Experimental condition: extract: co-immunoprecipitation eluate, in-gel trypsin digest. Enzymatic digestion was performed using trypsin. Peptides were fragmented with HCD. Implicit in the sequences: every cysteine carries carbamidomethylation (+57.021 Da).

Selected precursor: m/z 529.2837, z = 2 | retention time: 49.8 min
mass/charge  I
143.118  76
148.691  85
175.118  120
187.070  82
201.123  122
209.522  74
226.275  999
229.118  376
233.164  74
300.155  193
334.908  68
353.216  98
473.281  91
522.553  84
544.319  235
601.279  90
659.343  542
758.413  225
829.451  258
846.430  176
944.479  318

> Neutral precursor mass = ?
1056.553 Da, obtained as 2 × (m/z − 1.00728).

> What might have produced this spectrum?
IDAVDANAIR
Match confidence: almost certain, 99%

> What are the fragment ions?
175.118 [y1]; 187.070 [internal DA]; 201.123 [a2]; 229.118 [b2]; 300.155 [b3]; 473.281 [y4]; 544.319 [y5]; 659.343 [y6]; 758.413 [y7]; 829.451 [y8]; 944.479 [y9]

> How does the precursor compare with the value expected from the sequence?
Calc. m/z 529.2855, error -3.3 ppm.